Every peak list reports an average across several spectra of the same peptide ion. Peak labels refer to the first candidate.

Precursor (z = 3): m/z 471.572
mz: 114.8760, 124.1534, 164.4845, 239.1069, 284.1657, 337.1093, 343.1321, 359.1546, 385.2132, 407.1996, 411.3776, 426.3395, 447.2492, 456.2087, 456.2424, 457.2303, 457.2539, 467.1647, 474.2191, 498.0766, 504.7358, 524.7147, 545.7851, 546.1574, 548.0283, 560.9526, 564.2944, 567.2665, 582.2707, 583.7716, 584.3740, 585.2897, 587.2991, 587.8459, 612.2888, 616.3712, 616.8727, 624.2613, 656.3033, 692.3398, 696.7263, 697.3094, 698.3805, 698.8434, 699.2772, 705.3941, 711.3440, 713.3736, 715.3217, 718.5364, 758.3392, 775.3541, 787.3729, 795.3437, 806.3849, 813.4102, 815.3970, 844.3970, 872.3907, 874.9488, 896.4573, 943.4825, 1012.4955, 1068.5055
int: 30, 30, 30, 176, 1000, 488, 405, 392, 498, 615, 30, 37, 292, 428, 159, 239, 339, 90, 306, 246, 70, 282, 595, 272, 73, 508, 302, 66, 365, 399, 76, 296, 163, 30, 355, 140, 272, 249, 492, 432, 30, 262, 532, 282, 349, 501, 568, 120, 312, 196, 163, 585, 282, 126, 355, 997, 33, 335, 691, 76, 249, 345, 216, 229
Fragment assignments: 284.1657 y2, 359.1546 b3, 385.2132 y3, 407.1996 y7²⁺, 456.2424 y4, 567.2665 y5-H2O, 582.2707 b5-H2O, 583.7716 y10-NH3²⁺, 585.2897 y5, 697.3094 b6-H2O, 698.3805 y6, 715.3217 b6, 813.4102 y7
Plausible peptides:
1) QTELQDLEATHK	0.99
Mods: none; Molecular formula: C59H97N17O23; Explained intensity: 31%; Order not fixed by the main ion series: Q1-E3, L4-Q5, H11-K12

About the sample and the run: Sample origin: Zea mays. Acquired with CID fragmentation.